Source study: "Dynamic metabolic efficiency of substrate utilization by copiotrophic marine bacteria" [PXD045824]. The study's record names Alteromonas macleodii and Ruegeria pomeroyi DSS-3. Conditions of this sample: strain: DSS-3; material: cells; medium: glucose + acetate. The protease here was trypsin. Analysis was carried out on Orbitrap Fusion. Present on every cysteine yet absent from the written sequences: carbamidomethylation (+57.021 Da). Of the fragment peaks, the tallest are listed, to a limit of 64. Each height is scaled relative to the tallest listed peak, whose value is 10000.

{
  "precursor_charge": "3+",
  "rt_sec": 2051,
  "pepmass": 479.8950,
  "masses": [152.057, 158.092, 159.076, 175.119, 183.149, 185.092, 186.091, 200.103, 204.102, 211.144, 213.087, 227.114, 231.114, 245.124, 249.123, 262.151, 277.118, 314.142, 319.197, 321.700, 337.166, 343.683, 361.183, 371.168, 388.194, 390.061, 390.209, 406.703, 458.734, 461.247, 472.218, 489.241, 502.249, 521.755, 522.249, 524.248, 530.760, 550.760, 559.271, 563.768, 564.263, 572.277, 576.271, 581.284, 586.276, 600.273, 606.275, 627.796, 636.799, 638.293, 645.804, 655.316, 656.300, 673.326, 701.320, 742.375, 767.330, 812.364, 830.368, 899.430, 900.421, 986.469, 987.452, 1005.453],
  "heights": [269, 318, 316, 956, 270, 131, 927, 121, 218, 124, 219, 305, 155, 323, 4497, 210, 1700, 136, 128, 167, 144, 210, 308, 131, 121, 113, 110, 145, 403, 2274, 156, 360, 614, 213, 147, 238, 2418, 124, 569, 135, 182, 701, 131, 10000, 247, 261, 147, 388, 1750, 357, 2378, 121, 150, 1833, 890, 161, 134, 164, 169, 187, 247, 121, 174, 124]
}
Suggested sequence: FETGSSRPDAQSR (confident)
Modifications: none | Chemical formula: C58H92N20O23 | Monoisotopic mass: 1436.6644 Da | Matched intensity: 79% | Cleavages seen: 11 of 12 | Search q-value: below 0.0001 | Protein: OmpA domain protein (SPO0055, Q5LWK2) | Residues whose order the peaks leave open: S6-R7
Peak assignments: 175.119: y1, 262.151: y2, 390.209: y3, 461.247: y4, 576.271: y5, 673.326: y6, 337.166: y6 2+, 458.734: y8 2+, 502.249: y9 2+, 530.760: y10 2+, 581.284: y11 2+, 645.804: y12 2+, 277.118: b2, 158.092: y1-NH3, 245.124: y2-NH3, 655.316: y6-H2O, 656.300: y6-NH3, 406.703: y7-NH3 2+, 899.430: y8-NH3, 986.469: y9-NH3, 521.755: y10-H2O 2+, 522.249: y10-NH3 2+, 572.277: y11-H2O 2+, 636.799: y12-H2O 2+, 249.123: a2, 159.076: internal-TG, 185.092: internal-PD-CO, 200.103: internal-AQ, 213.087: internal-PD, 388.194: internal-GSSR